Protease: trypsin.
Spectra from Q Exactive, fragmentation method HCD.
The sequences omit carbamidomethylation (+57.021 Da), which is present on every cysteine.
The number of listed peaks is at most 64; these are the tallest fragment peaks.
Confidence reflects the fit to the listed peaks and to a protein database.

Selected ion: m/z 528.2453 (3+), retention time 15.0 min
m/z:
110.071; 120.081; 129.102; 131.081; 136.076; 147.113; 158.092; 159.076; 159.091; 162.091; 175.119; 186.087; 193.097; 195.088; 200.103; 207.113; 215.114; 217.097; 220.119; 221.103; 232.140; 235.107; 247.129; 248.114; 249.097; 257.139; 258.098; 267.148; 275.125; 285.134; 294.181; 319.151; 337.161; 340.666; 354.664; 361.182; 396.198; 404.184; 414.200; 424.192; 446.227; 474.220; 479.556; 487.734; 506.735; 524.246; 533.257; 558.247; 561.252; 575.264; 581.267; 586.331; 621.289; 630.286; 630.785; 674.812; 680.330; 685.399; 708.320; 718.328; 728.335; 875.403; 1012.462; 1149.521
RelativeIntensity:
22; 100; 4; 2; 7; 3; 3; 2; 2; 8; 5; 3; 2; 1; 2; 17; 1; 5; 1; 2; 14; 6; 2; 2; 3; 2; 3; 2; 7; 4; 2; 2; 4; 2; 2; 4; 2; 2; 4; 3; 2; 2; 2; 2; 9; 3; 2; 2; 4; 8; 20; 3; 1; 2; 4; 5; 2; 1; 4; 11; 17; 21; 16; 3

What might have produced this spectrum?
FSAQHHFFGYEGR
Confidence in the match: very strong, 99%

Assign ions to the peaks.
y1: 175.119
y2: 232.140
y3: 361.182
y4: 524.246
y5: 581.267
y6: 728.335
y7: 875.403
y8: 1012.462
y8 2+: 506.735
y9: 1149.521
y9 2+: 575.264
y11 2+: 674.812
y12 2+: 718.328
b2: 235.107
b6: 708.320
b6 2+: 354.664
y1-NH3: 158.092
y2-NH3: 215.114
y10-H2O 2+: 630.286
y10-NH3 2+: 630.785
b2-H2O: 217.097
a2: 207.113
a6: 680.330
internal SA-CO: 131.081
internal SA: 159.076
internal AQ: 200.103
internal HH-CO: 247.129
internal HF-CO: 257.139
internal HH: 275.125
internal HF: 285.134
internal AQH: 337.161
internal SAQH: 424.192
internal AQHH: 474.220
imm. H: 110.071
imm. F: 120.081
imm. Y: 136.076

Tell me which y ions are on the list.
y1, y2, y3, y4, y5, y6, y7, y8, y9, y11 and y12.

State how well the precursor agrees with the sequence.
Using the theoretical m/z of 528.2444, one obtains an error of +1.7 ppm.

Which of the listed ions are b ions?
b2 and b6.

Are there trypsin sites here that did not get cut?
Zero missed sites.